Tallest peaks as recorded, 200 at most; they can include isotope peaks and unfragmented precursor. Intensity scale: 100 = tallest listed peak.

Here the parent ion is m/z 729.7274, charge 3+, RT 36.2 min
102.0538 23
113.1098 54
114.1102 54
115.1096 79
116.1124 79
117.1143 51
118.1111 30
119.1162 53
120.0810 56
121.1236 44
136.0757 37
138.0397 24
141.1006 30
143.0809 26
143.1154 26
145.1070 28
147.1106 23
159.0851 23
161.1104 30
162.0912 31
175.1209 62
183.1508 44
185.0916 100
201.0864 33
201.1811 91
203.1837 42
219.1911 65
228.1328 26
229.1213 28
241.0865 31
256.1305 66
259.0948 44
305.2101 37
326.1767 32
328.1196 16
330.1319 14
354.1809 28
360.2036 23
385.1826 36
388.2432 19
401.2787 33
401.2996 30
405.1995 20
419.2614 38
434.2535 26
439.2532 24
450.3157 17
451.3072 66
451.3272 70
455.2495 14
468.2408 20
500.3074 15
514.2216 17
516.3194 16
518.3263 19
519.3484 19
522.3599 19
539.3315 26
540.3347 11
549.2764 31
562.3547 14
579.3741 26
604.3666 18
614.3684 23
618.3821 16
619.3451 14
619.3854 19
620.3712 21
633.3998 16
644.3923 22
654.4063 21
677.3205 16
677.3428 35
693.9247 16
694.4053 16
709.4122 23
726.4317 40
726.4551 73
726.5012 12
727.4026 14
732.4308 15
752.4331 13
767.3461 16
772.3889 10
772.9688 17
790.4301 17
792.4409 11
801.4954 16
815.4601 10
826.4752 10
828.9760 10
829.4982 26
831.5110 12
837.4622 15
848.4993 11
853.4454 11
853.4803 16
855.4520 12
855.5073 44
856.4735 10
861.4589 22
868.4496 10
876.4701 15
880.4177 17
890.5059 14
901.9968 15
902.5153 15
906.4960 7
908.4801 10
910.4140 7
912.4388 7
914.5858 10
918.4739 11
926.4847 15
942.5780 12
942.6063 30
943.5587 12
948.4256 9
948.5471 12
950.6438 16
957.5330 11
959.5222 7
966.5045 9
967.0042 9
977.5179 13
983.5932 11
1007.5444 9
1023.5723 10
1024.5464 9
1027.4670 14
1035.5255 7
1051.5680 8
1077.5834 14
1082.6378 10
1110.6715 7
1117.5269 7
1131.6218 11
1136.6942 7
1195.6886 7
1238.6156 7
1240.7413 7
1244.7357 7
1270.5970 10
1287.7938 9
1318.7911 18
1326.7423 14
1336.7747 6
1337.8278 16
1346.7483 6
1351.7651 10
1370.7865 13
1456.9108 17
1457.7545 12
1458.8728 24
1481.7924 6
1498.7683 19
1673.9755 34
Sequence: [Acetyl]-AAAEEESAVK[iTRAQ8plex]EPLDLIR (near certain)
Elemental formula: C88[13C]7H159N24[15N]O33
Error: -6.1 ppm
Matched intensity: 27%
Protein match: Sm domain-containing protein (Ahy_A05g021849, A0A444YX81)
Residues: 2-18
Measured neutral mass: 2186.160 Da
Identified fragments: 102.05 [E immonium], 113.11 [tag reporter], 114.11 [tag reporter], 115.11 [tag reporter], 116.11 [tag reporter], 117.11 [tag reporter], 118.11 [tag reporter], 119.12 [tag reporter], 175.12 [y(1)], 185.09 [b(2)], 228.13 [a(3)], 256.13 [b(3)], 514.22 [b(5)], 516.32 [y(4)], 644.39 [y(8)(2+)], 693.92 [y(9)(2+)], 709.41 [y(6)-NH3], 726.46 [y(6)], 772.97 [y(11)(2+)], 828.98 [y(12)-NH3(2+)], 855.51 [y(7)], 902.00 [y(13)(2+)], 957.53 [y(14)-H2O(2+)], 1287.79 [y(8)], 1673.98 [y(12)]

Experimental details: Biological source: Arachis hypogaea. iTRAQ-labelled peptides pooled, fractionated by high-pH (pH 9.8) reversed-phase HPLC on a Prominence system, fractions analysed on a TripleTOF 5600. Conditions of this sample: run type: fraction series; material: shell; extract: high-pH reversed-phase peptide fraction; itraq channels: mixed treatment conditions. The peptides result from digestion with trypsin. Acquisition instrument: TripleTOF 5600.